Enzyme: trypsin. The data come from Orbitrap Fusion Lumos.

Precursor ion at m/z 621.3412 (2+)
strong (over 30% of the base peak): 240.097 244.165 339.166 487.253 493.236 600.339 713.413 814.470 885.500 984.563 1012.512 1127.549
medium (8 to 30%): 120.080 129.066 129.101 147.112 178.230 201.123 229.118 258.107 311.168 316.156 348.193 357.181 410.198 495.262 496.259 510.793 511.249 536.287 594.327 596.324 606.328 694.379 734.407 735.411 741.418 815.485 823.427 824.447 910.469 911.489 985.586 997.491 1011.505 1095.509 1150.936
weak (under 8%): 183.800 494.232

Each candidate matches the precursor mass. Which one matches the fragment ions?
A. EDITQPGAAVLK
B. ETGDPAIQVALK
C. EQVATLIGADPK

EQVATLIGADPK, listed as C. b and y ions matched: 1 for A, 1 for B and 10 for C.

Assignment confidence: 0.99
Peak annotations:
- y9, 885.50
- y8, 814.47
- y10, 984.56
- y2, 244.17
- b2-H2O, 240.10
- y5, 487.25
- b3-H2O, 339.17
- y7, 713.41
- y6, 600.34
- b2, 258.11
- b3, 357.18
- b5-H2O, 511.25
- internal GA, 129.07
- b4-H2O, 410.20
- y1-H2O, 129.10
- y1, 147.11